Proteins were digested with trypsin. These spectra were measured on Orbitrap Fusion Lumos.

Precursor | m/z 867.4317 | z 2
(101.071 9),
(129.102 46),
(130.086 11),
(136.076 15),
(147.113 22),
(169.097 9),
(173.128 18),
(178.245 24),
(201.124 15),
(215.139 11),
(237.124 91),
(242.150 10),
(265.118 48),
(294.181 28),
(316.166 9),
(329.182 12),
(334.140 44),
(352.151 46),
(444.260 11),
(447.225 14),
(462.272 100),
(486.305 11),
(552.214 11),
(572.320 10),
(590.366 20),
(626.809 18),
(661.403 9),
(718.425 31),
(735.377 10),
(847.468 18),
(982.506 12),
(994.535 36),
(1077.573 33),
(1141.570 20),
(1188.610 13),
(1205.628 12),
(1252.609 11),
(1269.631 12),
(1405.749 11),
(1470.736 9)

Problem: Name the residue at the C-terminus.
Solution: It is lysine (K).

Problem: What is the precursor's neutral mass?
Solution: Mass (neutral) 1732.849 Da, computed as (m/z − 1.00728) × 2.

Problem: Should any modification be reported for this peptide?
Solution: Yes. To report: oxidation on M6.

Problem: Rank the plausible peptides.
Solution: TYSLQM[Oxidation]FEGAKPAFK
Assignment confidence: very strong

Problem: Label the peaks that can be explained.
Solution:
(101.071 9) imm Q,
(129.102 46) y1-H2O,
(130.086 11) y1-NH3,
(136.076 15) imm Y,
(147.113 22) y1,
(169.097 9) int PA,
(173.128 18) int SL-CO,
(178.245 24) none,
(201.124 15) int SL,
(215.139 11) none,
(237.124 91) a2,
(242.150 10) int LQ,
(265.118 48) b2,
(294.181 28) y2,
(316.166 9) int PAF,
(329.182 12) int SLQ,
(334.140 44) b3-H2O,
(352.151 46) b3,
(444.260 11) y4-H2O,
(447.225 14) b4-H2O,
(462.272 100) y4,
(486.305 11) none,
(552.214 11) int QM[Oxidation]FE,
(572.320 10) none,
(590.366 20) y5,
(626.809 18) y11-NH3++,
(661.403 9) y6,
(718.425 31) y7,
(735.377 10) y13++,
(847.468 18) y8,
(982.506 12) none,
(994.535 36) y9,
(1077.573 33) y10-CH4SO,
(1141.570 20) y10,
(1188.610 13) none,
(1205.628 12) y11-CH4SO,
(1252.609 11) y11-NH3,
(1269.631 12) y11,
(1405.749 11) y13-CH4SO,
(1470.736 9) none

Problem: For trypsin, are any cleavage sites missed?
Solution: Zero.

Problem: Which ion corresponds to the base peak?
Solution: The signal at m/z 462.272 is annotated y4: the last 4 residues (PAFK), charge 1+.

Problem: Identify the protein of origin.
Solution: S9 family peptidase (CUB97_08910, A0A2M8MAU8), residues 218 to 232; it is shared, with other genes numbering 14.

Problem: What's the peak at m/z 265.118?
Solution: At m/z 265.118 the ion is b2, which denotes the first 2 residues (TY), charge 1+.